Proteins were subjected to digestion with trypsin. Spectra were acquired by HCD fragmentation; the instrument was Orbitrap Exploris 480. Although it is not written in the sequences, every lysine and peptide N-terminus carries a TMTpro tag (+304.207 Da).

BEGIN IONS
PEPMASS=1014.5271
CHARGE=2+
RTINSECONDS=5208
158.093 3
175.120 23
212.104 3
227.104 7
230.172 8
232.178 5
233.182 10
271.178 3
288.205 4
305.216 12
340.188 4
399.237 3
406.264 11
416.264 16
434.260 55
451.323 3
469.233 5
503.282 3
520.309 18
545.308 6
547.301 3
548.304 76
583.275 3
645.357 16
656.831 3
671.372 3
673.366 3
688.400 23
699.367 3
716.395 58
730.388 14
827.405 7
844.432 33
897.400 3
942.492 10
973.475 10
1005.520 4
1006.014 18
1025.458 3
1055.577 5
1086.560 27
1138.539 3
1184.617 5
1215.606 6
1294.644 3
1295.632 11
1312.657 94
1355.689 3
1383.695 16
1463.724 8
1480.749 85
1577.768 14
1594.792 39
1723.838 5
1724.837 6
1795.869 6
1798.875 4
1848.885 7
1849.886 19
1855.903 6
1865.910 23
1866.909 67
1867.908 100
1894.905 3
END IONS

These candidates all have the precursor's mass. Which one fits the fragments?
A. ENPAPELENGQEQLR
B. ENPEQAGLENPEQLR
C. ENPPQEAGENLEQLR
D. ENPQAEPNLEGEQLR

A, peptide ENPAPELENGQEQLR.

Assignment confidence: firm
Peaks accounted for:
- y11, 1312.657
- y13, 1480.749
- b2, 548.304
- b4, 716.395
- b1, 434.260
- y14, 1594.792
- y7, 844.432
- y9, 1086.560
- a4, 688.400
- y1, 175.120
- precursor-NH3²⁺, 1006.014
- a2, 520.309
- b3, 645.357
- y12, 1383.695
- y3, 416.264
- y6, 730.388
- y14-NH3, 1577.768
- tag ion, 305.216
- a1, 406.264
- y11-NH3, 1295.632
- b6, 942.492
- y8, 973.475
- y13-NH3, 1463.724
- y7-NH3, 827.405
- internal PE, 227.104
- y10, 1215.606
- y4, 545.308
- b8, 1184.617
- b7, 1055.577
- internal PELE, 469.233
- precursor-H2O²⁺, 1005.520
- y2, 288.205
- internal PEL, 340.188
- b4-NH3, 699.367
- y1-NH3, 158.093
- y2-NH3, 271.178
- y11-H2O, 1294.644
- y5, 673.366
- internal PELEN, 583.275
- internal NP, 212.104
- b10, 1355.689
- y3-NH3, 399.237
- y11²⁺, 656.831